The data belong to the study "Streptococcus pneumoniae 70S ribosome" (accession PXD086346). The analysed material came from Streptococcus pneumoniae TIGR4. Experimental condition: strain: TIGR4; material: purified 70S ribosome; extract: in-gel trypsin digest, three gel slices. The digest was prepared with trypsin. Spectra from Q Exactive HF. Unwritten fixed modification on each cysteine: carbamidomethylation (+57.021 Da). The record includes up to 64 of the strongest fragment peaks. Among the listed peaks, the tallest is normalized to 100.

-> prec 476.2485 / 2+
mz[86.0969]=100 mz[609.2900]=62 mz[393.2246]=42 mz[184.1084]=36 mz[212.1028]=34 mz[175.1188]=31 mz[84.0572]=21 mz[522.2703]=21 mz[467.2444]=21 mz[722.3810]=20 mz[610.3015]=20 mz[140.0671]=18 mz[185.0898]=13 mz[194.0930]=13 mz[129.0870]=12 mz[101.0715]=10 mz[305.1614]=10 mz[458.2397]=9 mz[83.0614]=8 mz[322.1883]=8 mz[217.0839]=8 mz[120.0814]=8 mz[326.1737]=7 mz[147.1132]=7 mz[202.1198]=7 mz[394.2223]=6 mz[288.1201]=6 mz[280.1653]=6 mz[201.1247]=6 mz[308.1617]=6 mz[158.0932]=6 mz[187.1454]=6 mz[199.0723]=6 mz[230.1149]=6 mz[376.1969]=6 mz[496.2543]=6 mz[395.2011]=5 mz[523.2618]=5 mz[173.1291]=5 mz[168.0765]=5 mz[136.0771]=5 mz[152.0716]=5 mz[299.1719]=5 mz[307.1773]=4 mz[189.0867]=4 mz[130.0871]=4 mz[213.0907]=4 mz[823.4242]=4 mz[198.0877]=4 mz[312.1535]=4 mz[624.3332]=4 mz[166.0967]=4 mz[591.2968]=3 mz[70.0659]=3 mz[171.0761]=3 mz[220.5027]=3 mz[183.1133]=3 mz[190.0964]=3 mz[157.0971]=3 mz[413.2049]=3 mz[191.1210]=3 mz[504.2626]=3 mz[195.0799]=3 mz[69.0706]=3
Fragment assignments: immonium L/I at 86.0969; a1+ at 101.0715; immonium F at 120.0814; y1-NH3+ at 158.0932; internal IS-CO at 173.1291; y1+ at 175.1188; internal IS-H2O at 183.1133; internal SE-CO at 189.0867; internal SE-H2O at 199.0723; internal IS at 201.1247; a2+ at 202.1198; b2-H2O+ at 212.1028; b2-NH3+ at 213.0907; internal SE at 217.0839; b2+ at 230.1149; internal SEA at 288.1201; y2-NH3+ at 305.1614; y2+ at 322.1883; b3-NH3+ at 326.1737; y3-NH3+ at 376.1969; y3+ at 393.2246; b4-NH3+ at 413.2049; prec-H2O++ at 467.2444; y4-H2O+ at 504.2626; y4+ at 522.2703; y5-H2O+ at 591.2968; y5+ at 609.2900; y6+ at 722.3810; y7+ at 823.4242
Top candidate: QTISEAFR [99%]
Modifications: none; Precursor mass error: +0.3 ppm; Share of listed intensity explained: 63%; Cleavages seen: 7 of 7; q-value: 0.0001; Taxon: Streptococcus pneumoniae; Measured neutral mass: 950.482 Da; Residues whose order the peaks leave open: none